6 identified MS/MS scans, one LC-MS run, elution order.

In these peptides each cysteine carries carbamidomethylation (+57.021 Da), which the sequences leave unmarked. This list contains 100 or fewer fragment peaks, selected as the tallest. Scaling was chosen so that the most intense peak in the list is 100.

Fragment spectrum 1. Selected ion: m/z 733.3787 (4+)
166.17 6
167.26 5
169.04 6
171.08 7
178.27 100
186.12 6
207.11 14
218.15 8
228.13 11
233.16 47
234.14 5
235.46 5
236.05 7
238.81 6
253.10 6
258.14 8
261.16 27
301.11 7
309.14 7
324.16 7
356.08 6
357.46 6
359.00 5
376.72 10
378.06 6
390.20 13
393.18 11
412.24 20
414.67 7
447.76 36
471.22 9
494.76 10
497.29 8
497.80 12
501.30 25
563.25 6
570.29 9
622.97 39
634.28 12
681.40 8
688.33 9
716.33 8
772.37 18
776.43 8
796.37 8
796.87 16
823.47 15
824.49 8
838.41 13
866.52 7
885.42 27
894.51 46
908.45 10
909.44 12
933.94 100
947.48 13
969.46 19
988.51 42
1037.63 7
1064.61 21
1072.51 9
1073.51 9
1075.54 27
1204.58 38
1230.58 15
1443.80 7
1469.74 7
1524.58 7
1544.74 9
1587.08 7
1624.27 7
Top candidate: VRPGSALAAAVAPPEPSEPVRDVSWDEK
Certainty: probable, 90%
Mods: none
Intensity explained: 35%
Backbone bonds with an ion: 8 of 27
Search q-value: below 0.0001
From protein: G protein regulated inducer of neurite outgrowth 1 (GPRIN1, A0A096NAL5)
Annotated peaks:
258.14,y2-H2O
324.16,int(PPE)
376.72,b8 2+
412.24,b9 2+
447.76,b10 2+
497.29,b11 2+
622.97,y16 3+
681.40,b7
772.37,y13 2+
823.47,b9
866.52,a10
885.42,y15 2+
894.51,b10
933.94,y16 2+
969.46,y17 2+
1064.61,b12

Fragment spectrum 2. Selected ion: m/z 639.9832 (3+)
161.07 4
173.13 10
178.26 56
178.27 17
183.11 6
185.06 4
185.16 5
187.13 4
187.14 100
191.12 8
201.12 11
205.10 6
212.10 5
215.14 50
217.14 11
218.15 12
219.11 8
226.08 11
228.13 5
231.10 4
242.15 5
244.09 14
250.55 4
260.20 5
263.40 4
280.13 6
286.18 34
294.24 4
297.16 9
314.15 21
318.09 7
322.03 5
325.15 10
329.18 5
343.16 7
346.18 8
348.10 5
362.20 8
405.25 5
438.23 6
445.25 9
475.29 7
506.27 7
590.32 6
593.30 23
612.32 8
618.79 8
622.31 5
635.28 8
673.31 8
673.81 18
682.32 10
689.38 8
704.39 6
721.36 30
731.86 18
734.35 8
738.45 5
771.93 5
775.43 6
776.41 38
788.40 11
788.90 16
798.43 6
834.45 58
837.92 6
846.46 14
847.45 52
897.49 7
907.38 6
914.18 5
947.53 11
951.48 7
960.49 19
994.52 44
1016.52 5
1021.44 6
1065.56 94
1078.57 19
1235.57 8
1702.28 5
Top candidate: ENVLVQTLNHEMYEAK
Certainty: secure, 99%
Mods: none
Intensity explained: 20%
Backbone bonds with an ion: 8 of 15
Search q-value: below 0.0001
From protein: Amine oxidase (MAOB, A0A096P0S6)
Annotated peaks:
201.12,y2-NH3
218.15,y2
226.08,b2-H2O
244.09,b2
325.15,b3-H2O
329.18,y3-H2O
343.16,b3
438.23,b4-H2O
673.31,y11-H2O 2+
673.81,y11-NH3 2+
682.32,y11 2+
731.86,y12 2+
788.40,y13 2+
788.90,y13 2+ 13C
837.92,y14 2+
897.49,b8
907.38,y7
994.52,b9-NH3
1021.44,y8
1235.57,y10
Further peaks fit a co-eluting peptide: TLAFASVDLTNK (2+, m/z 640.35): b2 215.14, b3 286.18, y3 362.20, y4 475.29, y5 590.32, y6 689.38, y7 776.41, y8 847.45, y10 1065.56

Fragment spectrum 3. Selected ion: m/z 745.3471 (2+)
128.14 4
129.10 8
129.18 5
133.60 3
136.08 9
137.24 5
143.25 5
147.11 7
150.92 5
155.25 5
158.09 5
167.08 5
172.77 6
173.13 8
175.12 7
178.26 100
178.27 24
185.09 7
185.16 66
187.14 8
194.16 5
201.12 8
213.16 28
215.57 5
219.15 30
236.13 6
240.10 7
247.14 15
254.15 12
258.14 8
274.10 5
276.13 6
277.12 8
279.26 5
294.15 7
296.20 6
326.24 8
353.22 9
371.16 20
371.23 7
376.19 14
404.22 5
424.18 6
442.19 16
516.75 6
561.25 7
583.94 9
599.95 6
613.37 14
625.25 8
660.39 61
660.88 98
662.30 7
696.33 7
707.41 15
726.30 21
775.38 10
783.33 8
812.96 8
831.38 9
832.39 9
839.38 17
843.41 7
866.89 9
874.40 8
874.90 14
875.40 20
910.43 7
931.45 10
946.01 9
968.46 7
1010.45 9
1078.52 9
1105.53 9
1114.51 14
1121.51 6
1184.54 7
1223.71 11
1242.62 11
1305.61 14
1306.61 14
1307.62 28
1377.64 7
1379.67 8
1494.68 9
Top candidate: VFEFQLTSEDM(ox)K
Certainty: probable, 90%
Mods: oxidation on M11
Intensity explained: 16%
Backbone bonds with an ion: 7 of 11
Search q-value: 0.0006
Annotated peaks:
129.10,y1-H2O
147.11,y1
219.15,a2
247.14,b2
277.12,y2-NH3
294.15,y2
376.19,b3
561.25,y5-CH4SO
625.25,y5
662.30,y6-CH4SO
726.30,y6
775.38,y7-CH4SO
839.38,y7
1114.51,y9

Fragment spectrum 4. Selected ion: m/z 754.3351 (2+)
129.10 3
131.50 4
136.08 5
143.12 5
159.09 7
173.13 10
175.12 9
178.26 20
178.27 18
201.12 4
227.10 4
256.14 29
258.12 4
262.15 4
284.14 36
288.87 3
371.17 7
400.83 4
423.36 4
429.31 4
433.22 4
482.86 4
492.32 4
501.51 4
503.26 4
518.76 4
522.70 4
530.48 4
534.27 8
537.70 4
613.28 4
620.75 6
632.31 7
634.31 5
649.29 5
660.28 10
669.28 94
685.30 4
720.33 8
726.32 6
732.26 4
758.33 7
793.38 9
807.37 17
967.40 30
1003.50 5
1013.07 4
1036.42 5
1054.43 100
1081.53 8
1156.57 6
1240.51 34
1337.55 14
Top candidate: GLPWSCSADEVMR
Certainty: secure, 99%
Mods: only the fixed ones
Intensity explained: 68%
Backbone bonds with an ion: 9 of 12
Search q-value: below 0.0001
Annotated peaks:
143.12,a2
159.09,imm W
175.12,y1
256.14,int(PW-CO)
284.14,int(PW)
371.17,int(PWS)
534.27,y4
620.75,y10 2+
649.29,y5
660.28,y11-H2O 2+
669.28,y11 2+
720.33,y6
807.37,y7
967.40,y8
1036.42,y9-H2O
1054.43,y9
1240.51,y10
1337.55,y11

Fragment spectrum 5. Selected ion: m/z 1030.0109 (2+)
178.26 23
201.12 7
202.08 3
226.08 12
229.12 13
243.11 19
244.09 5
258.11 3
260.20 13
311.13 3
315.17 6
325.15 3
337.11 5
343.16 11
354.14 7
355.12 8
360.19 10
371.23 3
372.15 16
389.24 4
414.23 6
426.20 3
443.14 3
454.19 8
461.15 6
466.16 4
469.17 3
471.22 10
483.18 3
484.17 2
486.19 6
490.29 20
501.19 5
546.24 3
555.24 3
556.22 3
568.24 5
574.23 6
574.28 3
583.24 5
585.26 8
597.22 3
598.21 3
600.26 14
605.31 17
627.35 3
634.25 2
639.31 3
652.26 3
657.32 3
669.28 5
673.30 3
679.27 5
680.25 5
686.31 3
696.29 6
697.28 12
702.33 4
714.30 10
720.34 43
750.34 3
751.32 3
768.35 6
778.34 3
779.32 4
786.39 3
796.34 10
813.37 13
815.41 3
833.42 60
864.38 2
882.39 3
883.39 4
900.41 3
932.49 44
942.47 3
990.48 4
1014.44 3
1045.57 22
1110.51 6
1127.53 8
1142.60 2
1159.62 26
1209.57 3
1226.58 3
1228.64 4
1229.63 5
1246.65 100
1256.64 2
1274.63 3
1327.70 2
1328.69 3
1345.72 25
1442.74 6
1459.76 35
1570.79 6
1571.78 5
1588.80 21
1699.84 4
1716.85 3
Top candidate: VENQENVSNLVIDDTELK
Certainty: secure, 99%
Mods: none
Intensity explained: 80%
Backbone bonds with an ion: 15 of 17
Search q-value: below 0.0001
Annotated peaks:
201.12,a2
202.08,int(SN)
226.08,int(EN-H2O)
229.12,b2
243.11,int(NQ)
244.09,int(EN)
258.11,int(QE)
260.20,y2
315.17,a3
325.15,b3-H2O
343.16,b3
354.14,int(ENQ-H2O)
371.23,y3-H2O
372.15,int(ENQ)
389.24,y3
414.23,int(VSNL)
454.19,b4-NH3
461.15,int(DDTE)
471.22,b4
486.19,int(NQEN)
490.29,y4
501.19,int(ENQE)
583.24,b5-NH3
600.26,b5
605.31,y5
686.31,a6
696.29,b6-H2O
697.28,b6-NH3
702.33,y6-H2O
714.30,b6
720.34,y6
786.39,y14-NH3 2+
796.34,b7-NH3
813.37,b7
815.41,y7-H2O
833.42,y7
882.39,b8-H2O
900.41,b8
932.49,y8
1045.57,y9
1110.51,b10-NH3
1127.53,b10
1142.60,y10-NH3
1159.62,y10
1209.57,b11-NH3
1228.64,y11-H2O
1229.63,y11-NH3
1246.65,y11
1327.70,y12-H2O
1328.69,y12-NH3
1345.72,y12
1442.74,y13-NH3
1459.76,y13
1570.79,y14-H2O
1571.78,y14-NH3
1588.80,y14
1699.84,y15-NH3
1716.85,y15

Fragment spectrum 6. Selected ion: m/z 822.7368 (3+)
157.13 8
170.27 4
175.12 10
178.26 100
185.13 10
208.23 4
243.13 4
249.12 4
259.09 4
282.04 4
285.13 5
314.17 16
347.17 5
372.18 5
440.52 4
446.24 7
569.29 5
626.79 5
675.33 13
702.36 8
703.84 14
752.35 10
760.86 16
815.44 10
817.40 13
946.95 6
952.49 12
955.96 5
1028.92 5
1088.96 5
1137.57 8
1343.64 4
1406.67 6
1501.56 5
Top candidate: LSELEDFINGPNNAHIQQVGDR
Certainty: probable, 90%
Mods: none
Intensity explained: 22%
Backbone bonds with an ion: 8 of 21
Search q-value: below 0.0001
From protein: Clathrin heavy chain (CLTCL1, A0A096NUG1)
Annotated peaks:
175.12,y1
347.17,y3
372.18,int(ELE)
446.24,y4
569.29,y10 2+
702.36,y6
815.44,y7
946.95,b17 2+
952.49,y8
1137.57,y10

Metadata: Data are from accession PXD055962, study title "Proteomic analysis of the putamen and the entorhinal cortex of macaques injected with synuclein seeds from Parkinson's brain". Baboons were injected in the striatum with small or large alpha-synuclein proteopathic seeds purified from Parkinson's disease brains to study prion-like spreading in primates. Proteomics of the putamen (local) and entorhinal cortex (distant) was performed to assess temporal and spatial responses to seed injection. Digestion enzyme: trypsin. Peptides were fragmented with HCD and the spectra were recorded on Orbitrap Fusion Lumos.